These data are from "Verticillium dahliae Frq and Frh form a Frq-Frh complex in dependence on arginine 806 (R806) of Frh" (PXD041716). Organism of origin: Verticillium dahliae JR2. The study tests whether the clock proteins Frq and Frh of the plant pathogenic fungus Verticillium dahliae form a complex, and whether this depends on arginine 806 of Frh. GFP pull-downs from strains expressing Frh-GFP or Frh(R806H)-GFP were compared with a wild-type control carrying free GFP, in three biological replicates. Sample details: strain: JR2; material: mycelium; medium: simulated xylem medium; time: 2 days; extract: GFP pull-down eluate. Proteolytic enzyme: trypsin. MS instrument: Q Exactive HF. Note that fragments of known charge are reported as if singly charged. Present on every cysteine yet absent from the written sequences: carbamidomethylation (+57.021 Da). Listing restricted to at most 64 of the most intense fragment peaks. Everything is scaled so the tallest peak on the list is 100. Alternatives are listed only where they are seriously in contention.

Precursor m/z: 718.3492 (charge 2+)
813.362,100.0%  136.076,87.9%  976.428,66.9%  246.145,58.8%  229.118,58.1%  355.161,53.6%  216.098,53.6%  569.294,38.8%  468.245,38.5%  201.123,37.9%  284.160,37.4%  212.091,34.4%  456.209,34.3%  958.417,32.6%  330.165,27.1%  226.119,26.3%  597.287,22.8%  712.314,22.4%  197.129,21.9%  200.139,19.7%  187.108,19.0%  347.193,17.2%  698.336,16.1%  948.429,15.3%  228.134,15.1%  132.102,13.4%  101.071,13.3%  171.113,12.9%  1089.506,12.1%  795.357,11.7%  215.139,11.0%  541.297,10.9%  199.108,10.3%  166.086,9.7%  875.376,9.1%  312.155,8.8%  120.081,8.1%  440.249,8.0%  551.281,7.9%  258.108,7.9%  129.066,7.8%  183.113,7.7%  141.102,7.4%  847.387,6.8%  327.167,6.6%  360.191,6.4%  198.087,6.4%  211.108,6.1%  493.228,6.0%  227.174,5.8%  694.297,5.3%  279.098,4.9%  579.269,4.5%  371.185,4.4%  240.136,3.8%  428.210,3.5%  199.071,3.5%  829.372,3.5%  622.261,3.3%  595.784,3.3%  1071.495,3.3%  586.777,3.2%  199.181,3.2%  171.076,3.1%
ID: TPQEIEDYLTNL (confidence 99%)
Mods: none; Precursor mass error: -2.8 ppm; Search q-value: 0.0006
Annotation: 132.102 -> y1, 246.145 -> y2, 347.193 -> y3, 199.108 -> b2, 327.167 -> b3, 456.209 -> b4, 569.294 -> b5, 698.336 -> b6, 813.362 -> b7, 976.428 -> b8, 1089.506 -> b9, 228.134 -> y2-H2O, 229.118 -> y2-NH3, 330.165 -> y3-NH3, 551.281 -> b5-H2O, 795.357 -> b7-H2O, 958.417 -> b8-H2O, 1071.495 -> b9-H2O, 171.113 -> a2, 541.297 -> a5, 948.429 -> a8, 197.129 -> internal LT-H2O, 198.087 -> internal TN-H2O, 215.139 -> internal LT, 216.098 -> internal TN, 226.119 -> internal PQ, 258.108 -> internal QE, 279.098 -> internal DY, 355.161 -> internal PQE, 468.245 -> internal PQEI, 493.228 -> internal DYLT, 597.287 -> internal PQEIE, 712.314 -> internal PQEIED, 101.071 -> Q immonium, 136.076 -> Y immonium